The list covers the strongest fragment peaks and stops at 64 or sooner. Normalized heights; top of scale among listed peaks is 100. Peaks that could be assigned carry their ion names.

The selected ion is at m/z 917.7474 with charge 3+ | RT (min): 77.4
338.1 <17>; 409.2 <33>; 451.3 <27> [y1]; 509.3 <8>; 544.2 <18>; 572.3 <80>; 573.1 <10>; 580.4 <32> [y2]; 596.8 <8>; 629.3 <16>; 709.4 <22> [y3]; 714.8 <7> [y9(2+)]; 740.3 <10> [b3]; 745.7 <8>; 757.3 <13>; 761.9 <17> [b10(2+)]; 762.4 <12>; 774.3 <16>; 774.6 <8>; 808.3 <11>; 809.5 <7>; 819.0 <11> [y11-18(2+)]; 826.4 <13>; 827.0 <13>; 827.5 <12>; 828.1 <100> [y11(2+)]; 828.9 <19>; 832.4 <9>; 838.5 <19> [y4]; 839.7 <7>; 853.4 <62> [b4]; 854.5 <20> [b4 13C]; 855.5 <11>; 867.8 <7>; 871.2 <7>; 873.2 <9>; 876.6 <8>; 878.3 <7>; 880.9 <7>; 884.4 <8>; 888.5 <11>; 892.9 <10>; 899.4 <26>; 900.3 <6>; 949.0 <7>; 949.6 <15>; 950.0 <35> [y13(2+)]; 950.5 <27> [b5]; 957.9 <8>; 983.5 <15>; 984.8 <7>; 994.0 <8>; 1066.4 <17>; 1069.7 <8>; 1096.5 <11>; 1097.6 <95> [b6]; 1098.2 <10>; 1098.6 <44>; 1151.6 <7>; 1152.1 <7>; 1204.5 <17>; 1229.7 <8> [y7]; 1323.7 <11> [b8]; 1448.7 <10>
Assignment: [TMTpro]-C[Carbamidomethyl]C[Carbamidomethyl]DLPFPEQAC[Carbamidomethyl]C[Carbamidomethyl]AEEEK[TMTpro], probability 0.99
PTMs: a TMTpro tag on the N-terminus, carbamidomethylation on C1, carbamidomethylation on C2, carbamidomethylation on C11, carbamidomethylation on C12 and a TMTpro tag on K17
Formula: C102[13C]14H181N25[15N]4O39S4
Theoretical neutral mass: 2750.2305 Da
Explained intensity: 44%
Bonds covered: 10 of 16
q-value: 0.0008

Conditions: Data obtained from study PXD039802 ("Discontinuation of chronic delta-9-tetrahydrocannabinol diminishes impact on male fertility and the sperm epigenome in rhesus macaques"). The sample was obtained from Macaca mulatta. Conditions of this sample: run type: fraction series; material: seminal fluid; mixed conditions: pre-THC, moderate THC, heavy THC and post-discontinuation samples plus pooled reference. The protease used was trypsin. Acquisition instrument: Orbitrap Fusion. MS2 resolution: low (0.5 m/z tolerance).